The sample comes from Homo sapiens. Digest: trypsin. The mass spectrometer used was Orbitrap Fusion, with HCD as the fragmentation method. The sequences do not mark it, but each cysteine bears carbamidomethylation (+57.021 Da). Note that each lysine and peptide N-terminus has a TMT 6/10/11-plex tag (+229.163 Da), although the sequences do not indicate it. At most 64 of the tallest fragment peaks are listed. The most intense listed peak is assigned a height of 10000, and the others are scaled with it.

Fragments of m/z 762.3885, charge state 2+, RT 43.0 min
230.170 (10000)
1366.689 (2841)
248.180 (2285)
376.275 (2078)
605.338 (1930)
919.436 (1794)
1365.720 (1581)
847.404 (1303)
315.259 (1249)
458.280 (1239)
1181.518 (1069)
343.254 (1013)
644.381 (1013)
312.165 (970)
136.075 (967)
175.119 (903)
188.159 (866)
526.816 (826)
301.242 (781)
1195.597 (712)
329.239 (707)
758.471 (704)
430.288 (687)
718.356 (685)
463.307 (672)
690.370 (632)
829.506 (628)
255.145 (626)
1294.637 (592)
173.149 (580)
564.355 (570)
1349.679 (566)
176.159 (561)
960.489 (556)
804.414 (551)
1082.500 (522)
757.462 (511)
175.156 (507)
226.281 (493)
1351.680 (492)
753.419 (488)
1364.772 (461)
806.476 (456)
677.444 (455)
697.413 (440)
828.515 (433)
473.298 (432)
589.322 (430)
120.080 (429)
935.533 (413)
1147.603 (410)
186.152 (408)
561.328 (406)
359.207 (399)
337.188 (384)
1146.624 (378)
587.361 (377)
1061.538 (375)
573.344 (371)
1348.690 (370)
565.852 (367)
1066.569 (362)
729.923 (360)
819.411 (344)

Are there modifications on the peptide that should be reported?
No, there is none to report.

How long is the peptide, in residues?
11 amino acid residues.

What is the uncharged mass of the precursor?
The calculation (m/z − 1.00728) × 2 returns 1522.762 Da.

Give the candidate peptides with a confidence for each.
{"ISMENDYLGPR": "firm"}

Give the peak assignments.
230.170	intact tag
605.338	y5
919.436	b6
315.259	a1
1181.518	y10
343.254	b1
312.165	y3-17
136.075	imm(Y)
175.119	y1
1195.597	b8
430.288	b2
690.370	b4
255.145	y2-17
1349.679	b10
804.414	b5
1082.500	b7
561.328	b3

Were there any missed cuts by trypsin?
Zero.

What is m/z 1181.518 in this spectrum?
The annotation at m/z 1181.518 is y10, which stands for the last 10 residues (SMENDYLGPR), charge 1+.

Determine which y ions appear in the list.
y1, y5 and y10.